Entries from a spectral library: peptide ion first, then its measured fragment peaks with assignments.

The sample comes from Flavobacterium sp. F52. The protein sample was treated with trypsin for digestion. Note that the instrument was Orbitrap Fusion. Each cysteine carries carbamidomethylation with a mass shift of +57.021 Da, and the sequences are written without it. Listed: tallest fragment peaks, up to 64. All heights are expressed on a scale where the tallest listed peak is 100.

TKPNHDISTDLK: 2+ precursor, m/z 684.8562
1139.568:11 (y10); 1109.523:4 (b10); 994.465:3; 928.479:8 (y8);
881.452:3; 881.432:3; 880.374:9; 866.370:3;
852.454:3; 806.415:4 (b7); 792.414:6; 791.408:3 (y7);
693.332:3 (b6); 687.344:4; 686.853:15; 678.315:3;
676.375:14; 676.355:14 (prec-H2O++ iso1); 676.316:26; 675.850:9 (prec-H2O++);
675.832:12; 675.812:8; 675.311:4; 670.298:3;
669.306:3; 668.335:3; 668.329:4; 667.808:4;
667.371:3; 667.333:3; 666.851:3; 662.854:3;
636.839:4; 636.325:3; 635.333:4 (y11++ iso2); 634.836:3 (y11++ iso1);
634.336:3 (y11++); 625.831:3; 620.796:4; 614.306:4;
611.803:6 (b11++); 607.320:4; 605.774:4; 578.267:5;
571.799:5; 570.287:100 (y10++); 569.280:3; 564.307:6;
563.294:5; 561.775:15 (y10-NH3++); 561.284:7 (b5-NH3); 555.264:5 (b10++);
554.804:3; 531.238:3; 526.294:3; 522.276:3;
521.761:6 (y9++); 512.251:4; 504.245:3; 476.271:4 (y4);
464.736:5 (y8++); 464.188:3 (PNHD internal); 315.165:3; 260.201:4 (y2)
Confidence in the match: near certain, 99%

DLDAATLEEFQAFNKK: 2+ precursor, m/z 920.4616
1270.554:17; 1176.663:59; 1141.569:74; 1140.558:52 (y9);
1105.624:25; 1030.588:20; 1011.529:21 (y8); 976.585:60;
911.954:100 (prec-NH3++); 911.443:47 (prec-H2O++); 903.949:20; 898.341:16;
882.483:44 (y7); 865.360:31; 863.939:27; 839.431:35;
829.513:37; 806.906:42; 806.396:25 (y14++); 798.389:24;
796.419:38; 749.393:63; 748.883:46 (y13++); 748.351:26;
738.956:16; 738.407:40; 736.408:15; 736.313:34;
729.903:17; 718.376:26 (y6-NH3); 718.295:27; 713.371:30 (y12++);
709.323:18; 703.389:25; 702.885:15; 701.413:36;
683.343:31; 682.342:25 (b7-H2O); 678.850:24; 678.346:19;
665.271:23; 645.371:21; 637.282:18; 607.350:46 (y5);
587.266:60 (b6); 572.373:21; 569.250:48 (b6-H2O); 554.197:38;
552.197:55; 536.315:58 (y4); 486.218:53 (b5); 459.294:51;
441.196:25; 437.158:26; 415.181:91 (b4); 389.251:33 (y3);
389.128:21; 367.141:16; 366.129:54; 346.206:59;
344.144:68 (b3); 302.099:17; 300.156:30 (LDA internal); 258.108:15 (DAA internal)
Confidence in the match: near certain, 99%